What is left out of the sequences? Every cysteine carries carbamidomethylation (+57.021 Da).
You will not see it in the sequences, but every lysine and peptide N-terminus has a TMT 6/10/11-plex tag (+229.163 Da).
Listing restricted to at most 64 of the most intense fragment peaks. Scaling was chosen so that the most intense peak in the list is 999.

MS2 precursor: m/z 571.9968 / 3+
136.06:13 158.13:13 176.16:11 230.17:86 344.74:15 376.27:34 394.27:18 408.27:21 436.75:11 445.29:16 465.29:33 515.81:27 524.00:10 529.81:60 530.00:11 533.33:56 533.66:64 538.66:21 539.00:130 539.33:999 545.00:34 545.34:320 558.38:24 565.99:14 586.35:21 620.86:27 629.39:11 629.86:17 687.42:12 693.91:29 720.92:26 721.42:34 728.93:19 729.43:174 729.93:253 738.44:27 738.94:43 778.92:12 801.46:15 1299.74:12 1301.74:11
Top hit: EKVNELS[Phospho]K 99%
Modified residues: phosphorylation on S7; Order not shown by the fragments: E1-V3
Fragment matches:
136.06 13 ?
158.13 13 ?
176.16 11 ?
230.17 86 tag ion
344.74 15 ?
376.27 34 y1
394.27 18 ?
408.27 21 b3^2
436.75 11 ?
445.29 16 y2-98
465.29 33 b4^2
515.81 27 ?
524.00 10 ?
529.81 60 b5^2
530.00 11 ?
533.33 56 ?
533.66 64 ?
538.66 21 ?
539.00 130 ?
539.33 999 p-98^3
545.00 34 ?
545.34 320 ?
558.38 24 y3-98
565.99 14 p-18^3
586.35 21 b6^2
620.86 27 b7-98^2
629.39 11 y7-98^2
629.86 17 ?
687.42 12 y4-98
693.91 29 ?
720.92 26 ?
721.42 34 ?
728.93 19 ?
729.43 174 ?
729.93 253 ?
738.44 27 ?
738.94 43 ?
778.92 12 ?
801.46 15 y5-98
1299.74 12 ?
1301.74 11 ?

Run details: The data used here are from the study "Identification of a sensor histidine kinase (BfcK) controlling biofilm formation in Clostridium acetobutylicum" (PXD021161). This one is from Clostridium acetobutylicum. Phosphoproteomic comparison of Clostridium acetobutylicum strains, including a histidine kinase (bfcK) disruptant that loses biofilm formation, grown in P2 medium. Cells were sampled at 12 h (exponential) and 36 h (solventogenesis) and analysed by TMT-labelled proteomics and phosphoproteomics. Digestion of the proteins employed trypsin. Run on Q Exactive, fragmented with HCD.